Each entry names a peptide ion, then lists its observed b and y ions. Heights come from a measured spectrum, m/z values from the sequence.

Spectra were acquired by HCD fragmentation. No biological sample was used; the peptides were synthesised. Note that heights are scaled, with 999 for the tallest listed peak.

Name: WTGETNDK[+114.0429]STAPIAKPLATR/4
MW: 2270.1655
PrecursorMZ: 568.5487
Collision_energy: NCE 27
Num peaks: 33
175.119 10 y1
279.174 130 y5++
288.134 180 b2
322.875 100 y9+++
343.221 40 y6++
378.740 30 y7++
435.282 10 y8++
460.288 20 y4
474.198 20 b4
483.808 699 y9++
489.960 100 y13+++
519.327 170 y10++
528.302 130 y14+++
557.341 440 y5
566.316 80 y15+++
569.851 300 y11++
575.246 20 b5
599.999 190 y16+++
613.367 999 y12++
643.013 90 y17+++
662.020 959 y18+++
666.009 20 b18+++
685.436 60 y6
695.703 759 y19+++
699.692 40 b19+++
734.436 80 y13++
756.473 90 y7
791.949 100 y14++
804.316 50 b7
848.971 60 y15++
869.557 20 y8
899.495 50 y16++
966.609 60 y9

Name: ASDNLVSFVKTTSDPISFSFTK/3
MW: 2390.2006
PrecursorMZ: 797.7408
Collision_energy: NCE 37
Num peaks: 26
147.113 220 y1
159.076 270 b2
248.160 430 y2
274.103 110 b3
315.168 30 y5++
388.146 280 b4
395.229 270 y3
463.753 60 y8++
482.261 460 y4
501.230 310 b5
600.299 30 b6
615.306 50 y11++
629.329 310 y5
632.333 60 b12++
716.361 699 y6
729.877 90 y13++
829.445 120 y7
896.462 40 y16++
926.498 999 y8
945.996 30 y17++
1041.525 100 y9
1128.557 150 y10
1229.605 200 y11
1330.652 280 y12
1458.747 160 y13
1557.816 20 y14

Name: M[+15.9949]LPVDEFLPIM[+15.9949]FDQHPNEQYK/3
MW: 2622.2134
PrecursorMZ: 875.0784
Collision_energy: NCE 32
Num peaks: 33
147.113 110 y1
261.127 460 b2
310.176 160 y2
358.180 270 b3
438.235 90 y3
457.248 50 b4
458.220 50 y7++
522.249 30 y8++
567.277 40 y4
572.275 20 b5
653.297 40 y10++
681.320 80 y5
726.814 170 y11++
778.373 999 y6
783.356 50 y12++
831.883 999 y13++
848.386 50 b7
888.425 260 y14++
915.432 190 y7
961.470 20 b8
961.959 80 y15++
1026.480 170 y16++
1043.490 160 y8
1083.994 170 y17++
1133.528 50 y18++
1158.517 100 y9
1182.054 130 y19++
1305.586 150 y10
1452.621 130 y11
1565.705 30 y12
1580.738 20 b13
1662.758 390 y13
1775.842 30 y14

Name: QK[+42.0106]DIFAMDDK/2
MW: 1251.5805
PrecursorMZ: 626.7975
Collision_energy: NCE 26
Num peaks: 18
147.113 110 y1
262.140 350 y2
299.171 160 b2
377.167 290 y3
414.198 50 b3
508.207 350 y4
527.282 50 b4
562.768 40 y9++
579.244 669 y5
674.351 30 b5
726.313 999 y6
745.388 30 b6
839.397 220 y7
876.428 10 b7
954.424 759 y8
991.455 20 b8
1106.482 20 b9
1124.529 60 y9

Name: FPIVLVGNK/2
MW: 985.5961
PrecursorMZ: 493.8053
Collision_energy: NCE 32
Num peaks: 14
147.113 70 y1
245.128 280 b2
261.156 70 y2
318.177 230 y3
358.213 90 b3
417.246 260 y4
420.271 999 y8++
457.281 60 b4
530.330 400 y5
570.365 20 b5
629.398 769 y6
669.433 10 b6
742.482 509 y7
839.535 200 y8

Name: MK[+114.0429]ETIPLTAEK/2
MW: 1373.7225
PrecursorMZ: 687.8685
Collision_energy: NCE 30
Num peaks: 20
147.113 80 y1
276.155 70 y2
347.193 120 y3
374.186 230 b2
407.710 20 b6++
448.240 160 y4
503.228 180 b3
561.324 30 y5
604.276 50 b4
622.348 250 y10++
658.377 999 y6
717.360 190 b5
771.461 140 y7
814.413 10 b6
872.509 360 y8
927.497 30 b7
1001.551 789 y9
1028.544 20 b8
1099.582 20 b9
1243.689 30 y10

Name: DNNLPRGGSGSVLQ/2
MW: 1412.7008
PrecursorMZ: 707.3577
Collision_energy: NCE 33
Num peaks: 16
147.076 999 y1
230.077 280 b2
260.160 549 y2
344.120 210 b3
457.204 70 b4
528.247 20 b11++
577.781 20 b12++
710.358 20 b6
824.401 10 b8
911.433 10 b9
957.511 220 y10
968.454 20 b10
1055.486 150 b11
1070.595 20 y11
1154.555 250 b12
1267.639 100 b13

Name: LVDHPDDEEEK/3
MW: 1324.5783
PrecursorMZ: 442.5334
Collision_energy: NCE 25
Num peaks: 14
147.113 40 y1
213.160 80 b2
276.155 70 y2
405.198 10 y3
431.177 180 y7++
465.246 30 b4
499.707 220 y8++
534.241 30 y4
557.220 709 y9++
606.754 999 y10++
649.268 30 y5
764.294 40 y6
861.347 490 y7
921.395 20 b8

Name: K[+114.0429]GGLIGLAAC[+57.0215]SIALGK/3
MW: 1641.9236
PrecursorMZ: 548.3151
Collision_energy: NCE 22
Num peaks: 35
147.113 30 y1
204.134 310 y2
294.689 10 y6++
317.218 140 y3
320.692 30 b6++
374.705 300 y7++
377.235 420 b7++
388.255 190 y4
410.223 420 y8++
412.753 749 b8++
445.742 370 y9++
448.272 250 b9++
470.272 80 b4
501.340 120 y5
502.284 80 y10++
528.287 60 b10++
530.795 50 y11++
571.803 50 b11++
583.356 170 b5
587.337 20 y12++
588.372 500 y6
628.345 50 b12++
640.378 849 b6
663.864 130 b13++
720.406 70 b14++
748.402 999 y7
753.462 719 b7
819.439 909 y8
824.499 390 b8
890.476 460 y9
895.536 160 b9
1003.560 10 y10
1055.567 20 b10
1060.582 40 y11
1326.720 10 b13

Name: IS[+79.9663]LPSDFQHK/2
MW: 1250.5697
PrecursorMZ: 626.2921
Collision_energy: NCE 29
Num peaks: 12
147.113 30 y1
281.090 30 b2
284.172 80 y2
394.174 10 b3
412.230 30 y3
429.709 639 y7++
486.251 40 y8++
559.299 120 y4
674.326 40 y5
761.358 120 y6
858.410 999 y7
971.495 40 y8

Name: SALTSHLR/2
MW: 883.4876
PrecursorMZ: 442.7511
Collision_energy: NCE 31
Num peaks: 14
159.076 300 b2
175.119 150 y1
256.651 60 y4++
272.160 80 b3
288.203 70 y2
307.174 150 y5++
363.716 320 y6++
373.208 40 b4
399.235 90 y7++
425.262 120 y3
512.294 500 y4
613.342 999 y5
726.426 519 y6
797.463 30 y7

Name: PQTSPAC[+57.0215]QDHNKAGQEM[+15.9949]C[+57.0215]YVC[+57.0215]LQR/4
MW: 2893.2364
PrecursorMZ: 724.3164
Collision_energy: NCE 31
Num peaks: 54
175.119 260 y1
226.119 999 b2
288.650 30 y4++
303.178 170 y2
327.166 200 b3
338.184 30 y5++
414.198 150 b4
416.262 210 y3
499.731 40 y7++
540.911 10 b15+++
561.735 20 b10++
573.249 70 y8++
576.292 919 y4
582.288 60 b6
583.925 30 b16+++
618.757 50 b11++
632.937 50 b17+++
637.287 40 y15+++
637.770 10 y9++
675.361 839 y5
682.804 20 b12++
686.281 40 b18+++
701.799 30 y10++
718.323 30 b13++
740.635 20 b19+++
742.319 50 b7
746.833 30 b14++
765.829 10 y12++
771.659 30 y18+++
795.338 40 y19+++
810.863 50 b15++
827.689 290 y20+++
829.876 50 y13++
838.424 460 y6
856.700 100 y21+++
870.377 70 b8
875.384 50 b16++
886.897 70 y14++
890.382 150 y22+++
907.382 50 b23+++
933.068 20 y23+++
955.427 60 y15++
985.404 40 b9
998.455 430 y7
1012.940 40 y16++
1076.970 20 y17++
1122.463 20 b10
1145.490 80 y8
1156.985 30 y18++
1192.504 50 y19++
1241.030 50 y20++
1274.533 30 y9
1459.613 20 y11
1530.650 30 y12

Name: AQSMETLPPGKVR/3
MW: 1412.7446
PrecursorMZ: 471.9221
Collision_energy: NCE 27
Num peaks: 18
175.119 40 y1
200.103 240 b2
278.682 40 y5++
287.135 50 b3
327.208 569 y6++
383.750 20 y7++
434.274 40 y8++
459.304 30 y4
498.795 100 y9++
556.357 320 y5
564.316 80 y10++
607.832 490 y11++
648.266 20 b6
653.409 999 y6
671.861 20 y12++
766.493 60 y7
867.541 90 y8
996.584 60 y9